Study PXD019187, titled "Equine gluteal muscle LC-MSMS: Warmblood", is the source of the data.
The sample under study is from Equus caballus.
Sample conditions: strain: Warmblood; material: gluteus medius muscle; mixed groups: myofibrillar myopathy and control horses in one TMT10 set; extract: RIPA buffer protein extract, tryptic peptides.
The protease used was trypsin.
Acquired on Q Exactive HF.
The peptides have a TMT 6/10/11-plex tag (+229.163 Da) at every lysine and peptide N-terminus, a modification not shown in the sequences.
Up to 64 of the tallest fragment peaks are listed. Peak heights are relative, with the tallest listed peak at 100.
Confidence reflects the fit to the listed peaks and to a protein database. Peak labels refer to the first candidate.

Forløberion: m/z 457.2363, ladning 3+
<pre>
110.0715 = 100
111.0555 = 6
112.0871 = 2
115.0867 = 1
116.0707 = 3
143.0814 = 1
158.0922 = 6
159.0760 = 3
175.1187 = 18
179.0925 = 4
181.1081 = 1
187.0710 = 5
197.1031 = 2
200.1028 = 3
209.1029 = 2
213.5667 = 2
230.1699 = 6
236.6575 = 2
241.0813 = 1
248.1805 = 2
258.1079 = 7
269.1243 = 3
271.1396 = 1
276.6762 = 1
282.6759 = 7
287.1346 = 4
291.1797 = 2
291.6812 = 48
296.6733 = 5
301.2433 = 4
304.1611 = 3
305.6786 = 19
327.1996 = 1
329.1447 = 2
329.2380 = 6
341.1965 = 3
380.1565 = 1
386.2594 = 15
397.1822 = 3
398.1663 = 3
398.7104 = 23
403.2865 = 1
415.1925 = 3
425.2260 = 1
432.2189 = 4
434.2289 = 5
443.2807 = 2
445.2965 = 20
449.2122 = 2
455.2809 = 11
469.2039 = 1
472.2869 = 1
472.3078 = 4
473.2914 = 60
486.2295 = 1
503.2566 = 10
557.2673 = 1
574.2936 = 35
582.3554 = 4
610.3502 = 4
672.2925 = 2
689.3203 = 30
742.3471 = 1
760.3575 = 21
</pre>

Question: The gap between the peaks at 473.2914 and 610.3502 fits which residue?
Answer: They sit 137.0588 apart, and that matches histidine (H) (residue mass 137.0589).

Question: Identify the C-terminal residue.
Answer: Arginine (R).

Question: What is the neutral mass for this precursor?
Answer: M = (m/z − 1.00728) × 3 = 1368.687 Da.

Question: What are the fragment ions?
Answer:
mz,ion
175.1187,y1+ +R
304.1611,y2+ +E
432.2189,y3+ +Q
503.2566,y4+ +A
574.2936,y5+ +A
689.3203,y6+ +D
760.3575,y7+ +A
449.2122,y8++ +H
329.2380,b1+ +V
386.2594,b2+ +G
473.2914,b3+ +S
610.3502,b4+ +H
305.6786,b4++
341.1965,b5++ +A
398.7104,b6++ +D
434.2289,b7++ +A
158.0922,y1-NH3+
287.1346,y2-NH3+
415.1925,y3-NH3+
486.2295,y4-NH3+
557.2673,y5-NH3+
672.2925,y6-NH3+
742.3471,y7-H2O+
455.2809,b3-H2O+
296.6733,b4-H2O++
425.2260,b7-H2O++
301.2433,a1+
445.2965,a3+
582.3554,a4+
115.0867,AA-CO internal
143.0814,AA internal
159.0760,AD-CO internal
181.1081,HA-CO internal
187.0710,AD internal
200.1028,AQ internal
209.1029,HA internal
258.1079,QE internal
271.1396,AAQ internal
329.1447,AQE internal
110.0715,H immonium
112.0871,R-NH3 immonium
230.1699,cleaved tag

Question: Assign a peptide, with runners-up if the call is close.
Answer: VGSHADAAQER
Est. probability: 0.99